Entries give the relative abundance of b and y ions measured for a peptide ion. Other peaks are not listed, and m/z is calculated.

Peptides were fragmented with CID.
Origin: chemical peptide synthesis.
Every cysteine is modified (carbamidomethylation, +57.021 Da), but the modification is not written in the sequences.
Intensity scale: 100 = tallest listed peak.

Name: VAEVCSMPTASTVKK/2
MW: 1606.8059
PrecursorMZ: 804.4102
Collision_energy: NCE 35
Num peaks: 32
275.208 2 y2
300.155 13 b3
374.276 2 y3
399.224 7 b4
416.250 3 y8(2+)
475.324 4 y4
525.287 1 y10(2+)
559.254 5 b5
562.356 10 y5
605.302 16 y11(2+)
633.393 6 y6
646.286 5 b6
654.836 33 y12(2+)
719.357 28 y13(2+)
731.357 2 b14(2+)
734.441 4 y7
754.876 16 y14(2+)
777.327 30 b7
831.493 100 y8
874.380 1 b8
962.534 25 y9
975.427 1 b9
1046.464 2 b10
1049.566 51 y10
1133.497 1 b11
1209.597 54 y11
1234.544 1 b12
1308.665 8 y12
1333.613 2 b13
1437.708 3 y13
1461.708 1 b14
1508.745 1 y14

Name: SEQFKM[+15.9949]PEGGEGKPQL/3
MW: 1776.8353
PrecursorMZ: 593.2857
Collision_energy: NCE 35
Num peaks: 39
217.082 11 b2
243.158 1 y4(2+)
260.160 1 y2
336.190 1 y6(2+)
345.140 9 b3
357.213 5 y3
364.701 2 y7(2+)
384.173 2 b6(2+)
393.211 3 y8(2+)
432.700 2 b7(2+)
485.308 2 y4
492.209 13 b4
497.221 34 b8(2+)
506.259 45 y10(2+)
525.732 10 b9(2+)
542.330 25 y5
554.242 5 b10(2+)
579.777 11 y11(2+)
618.764 14 b11(2+)
620.304 5 b5
643.824 44 y12(2+)
647.274 1 b12(2+)
671.372 7 y6
711.322 6 b13(2+)
717.358 84 y13(2+)
728.394 12 y7
767.339 21 b6
781.388 100 y14(2+)
785.415 43 y8
823.878 15 b15(2+)
864.392 1 b7
914.458 2 y9
993.435 3 b8
1011.511 2 y10
1050.456 1 b9
1107.478 1 b10
1158.546 1 y11
1236.520 1 b11
1293.542 1 b12

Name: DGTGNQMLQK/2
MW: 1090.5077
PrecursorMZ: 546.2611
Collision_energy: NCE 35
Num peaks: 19
173.056 2 b2
274.103 19 b3
275.171 39 y2
324.181 1 y5(2+)
331.125 8 b4
388.255 48 y3
409.713 14 y7(2+)
445.168 14 b5
460.237 74 y8(2+)
488.748 20 y9(2+)
519.296 74 y4
573.226 17 b6
647.354 34 y5
704.267 22 b7
761.397 36 y6
817.351 36 b8
818.419 100 y7
919.467 3 y8
945.409 60 b9

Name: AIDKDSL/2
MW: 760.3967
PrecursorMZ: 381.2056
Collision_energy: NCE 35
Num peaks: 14
132.102 1 y1
185.128 25 b2
219.134 1 y2
289.145 1 y5(2+)
300.155 2 b3
315.658 1 b6(2+)
334.161 1 y3
345.687 2 y6(2+)
428.250 1 b4
462.256 3 y4
543.277 1 b5
577.283 100 y5
630.309 4 b6
690.367 1 y6

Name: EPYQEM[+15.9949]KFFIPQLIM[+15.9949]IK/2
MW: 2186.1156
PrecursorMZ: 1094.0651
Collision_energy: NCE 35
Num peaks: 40
390.166 1 b3
407.232 6 y3
486.302 1 y8(2+)
518.225 1 b4
520.316 4 y4
535.237 3 b8(2+)
633.370 4 y10(2+)
633.400 4 y5
647.267 3 b5
665.313 1 b10(2+)
697.417 1 y11(2+)
761.459 2 y6
770.935 2 y12(2+)
794.303 26 b6
834.411 1 b13(2+)
835.456 4 y13(2+)
858.512 100 y7
890.953 10 b14(2+)
899.486 12 y14(2+)
922.398 5 b7
964.470 4 b15(2+)
971.596 17 y8
981.017 17 y15(2+)
1021.012 31 b16(2+)
1029.544 37 y16(2+)
1069.466 3 b8
1118.664 13 y9
1216.534 6 b9
1265.733 20 y10
1329.618 26 b10
1393.828 5 y11
1426.671 1 b11
1540.863 3 y12
1554.730 1 b12
1667.814 1 b13
1669.906 2 y13
1780.898 2 b14
1797.964 1 y14
1927.933 1 b15
1961.027 1 y15

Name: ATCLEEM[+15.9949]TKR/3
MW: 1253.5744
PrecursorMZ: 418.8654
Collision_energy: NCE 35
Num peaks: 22
152.111 1 y2(2+)
173.092 7 b2
175.119 1 y1
202.634 1 y3(2+)
276.152 1 y4(2+)
303.214 1 y2
333.123 2 b3
340.673 5 y5(2+)
404.262 2 y3
405.195 6 y6(2+)
446.207 1 b4
461.737 14 y7(2+)
540.739 1 b9(2+)
541.752 100 y8(2+)
551.297 1 y4
575.249 1 b5
592.276 4 y9(2+)
680.340 1 y5
704.292 1 b6
809.382 1 y6
851.327 1 b7
922.466 1 y7

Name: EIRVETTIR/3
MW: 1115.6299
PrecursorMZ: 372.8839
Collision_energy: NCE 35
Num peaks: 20
144.605 2 y2(2+)
175.119 19 y1
195.129 6 y3(2+)
200.121 3 b3(2+)
243.134 13 b2
245.653 26 y4(2+)
288.203 20 y2
310.174 3 y5(2+)
314.177 3 b5(2+)
364.701 100 b6(2+)
389.251 31 y3
399.235 2 b3
415.224 3 b7(2+)
437.759 41 y7(2+)
490.298 39 y4
498.303 1 b4
619.341 1 y5
627.346 1 b5
728.394 2 b6
874.510 2 y7

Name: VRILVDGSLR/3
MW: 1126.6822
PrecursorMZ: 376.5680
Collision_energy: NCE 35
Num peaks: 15
128.592 1 b2(2+)
144.605 1 y2(2+)
185.134 1 b3(2+)
188.121 1 y3(2+)
380.222 1 y7(2+)
420.751 4 b8(2+)
436.764 2 y8(2+)
477.293 1 b9(2+)
547.283 100 y5
581.413 49 b5
646.352 6 y6
696.440 5 b6
753.462 1 b7
759.436 1 y7
840.494 1 b8

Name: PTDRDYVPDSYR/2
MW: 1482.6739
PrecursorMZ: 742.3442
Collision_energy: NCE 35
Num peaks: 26
314.135 1 b3
338.182 2 y2
368.685 1 y6(2+)
374.667 1 b6(2+)
424.201 1 b7(2+)
425.214 83 y3
450.217 1 y7(2+)
470.236 5 b4
530.241 1 b9(2+)
540.241 2 y4
573.757 1 b10(2+)
585.781 64 y9(2+)
637.294 21 y5
643.294 6 y10(2+)
655.288 1 b11(2+)
693.818 2 y11(2+)
736.362 4 y6
748.326 2 b6
847.394 25 b7
899.426 32 y7
944.447 1 b8
1014.453 11 y8
1059.474 100 b9
1146.506 2 b10
1170.554 1 y9
1309.570 6 b11

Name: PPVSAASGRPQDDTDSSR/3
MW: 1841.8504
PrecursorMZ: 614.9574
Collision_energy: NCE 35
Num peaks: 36
175.095 1 y3(2+)
175.119 1 y1
195.113 1 b2
262.151 1 y2
283.132 1 y5(2+)
294.181 6 b3
349.183 41 y3
381.213 6 b4
398.159 2 y7(2+)
412.225 9 b9(2+)
452.250 5 b5
462.189 1 y8(2+)
464.210 2 y4
510.715 7 y9(2+)
523.287 5 b6
565.258 27 y5
610.320 2 b7
617.276 1 y11(2+)
639.807 34 b13(2+)
660.792 23 y12(2+)
680.285 17 y6
690.331 2 b14(2+)
696.311 29 y13(2+)
731.829 39 y14(2+)
747.845 92 b15(2+)
775.346 100 y15(2+)
791.361 2 b16(2+)
795.312 4 y7
823.442 1 b9
824.880 45 y16(2+)
834.877 4 b17(2+)
873.406 63 y17(2+)
920.495 1 b10
923.370 1 y8
1020.423 7 y9
1048.553 1 b11

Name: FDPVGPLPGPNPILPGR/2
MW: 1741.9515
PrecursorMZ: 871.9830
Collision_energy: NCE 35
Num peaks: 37
263.103 1 b2
329.193 26 y3
360.155 1 b3
432.259 1 y8(2+)
442.277 7 y4
459.224 3 b4
509.296 6 y10(2+)
516.245 7 b5
555.361 1 y5
565.838 1 y11(2+)
613.298 1 b6
614.364 5 y12(2+)
642.875 18 y13(2+)
652.414 8 y6
692.409 1 y14(2+)
726.382 32 b7
740.935 100 y15(2+)
766.457 1 y7
798.449 1 y16(2+)
823.435 1 b8
863.510 6 y8
880.456 1 b9
920.531 2 y9
977.509 1 b10
1017.584 57 y10
1091.552 5 b11
1130.668 1 y11
1188.605 1 b12
1227.721 10 y12
1284.742 14 y13
1301.689 7 b13
1383.811 1 y14
1414.773 37 b14
1480.863 1 y15
1511.826 1 b15
1568.847 1 b16
1595.890 1 y16